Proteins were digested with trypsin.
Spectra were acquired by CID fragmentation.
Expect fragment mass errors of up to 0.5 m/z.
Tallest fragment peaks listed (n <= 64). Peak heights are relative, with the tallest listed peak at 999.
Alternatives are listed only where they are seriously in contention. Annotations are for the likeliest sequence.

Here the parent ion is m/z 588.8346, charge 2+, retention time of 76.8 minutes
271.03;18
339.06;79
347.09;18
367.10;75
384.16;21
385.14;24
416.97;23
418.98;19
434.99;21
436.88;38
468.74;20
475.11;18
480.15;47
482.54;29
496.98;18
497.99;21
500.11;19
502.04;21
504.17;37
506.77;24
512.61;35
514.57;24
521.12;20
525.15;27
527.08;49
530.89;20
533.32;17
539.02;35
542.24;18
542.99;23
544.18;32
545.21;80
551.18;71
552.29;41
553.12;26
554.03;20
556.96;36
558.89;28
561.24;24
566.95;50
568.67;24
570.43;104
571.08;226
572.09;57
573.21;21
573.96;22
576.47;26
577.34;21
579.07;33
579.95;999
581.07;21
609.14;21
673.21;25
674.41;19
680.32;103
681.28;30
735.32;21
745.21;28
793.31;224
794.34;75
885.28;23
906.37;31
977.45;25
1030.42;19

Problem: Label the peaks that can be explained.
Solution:
551.18 y4
680.32 y5 +E
793.31 y6 +L
906.37 y7 +I
977.45 y8 +A
384.16 b4
367.10 b4-NH3
609.14 b6-NH3
885.28 b8-NH3
579.95 precursor-H2O 2+
681.28 y5 iso1
794.34 y6 iso1

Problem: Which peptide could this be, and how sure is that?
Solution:
- QAAILEYLQK: 0.99

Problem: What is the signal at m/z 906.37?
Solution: Peak at m/z 906.37, assigned y7: the last 7 residues (ILEYLQK), charge 1+.

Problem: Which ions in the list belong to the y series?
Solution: y4, y5, y6, y7 and y8.

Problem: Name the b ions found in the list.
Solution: b4.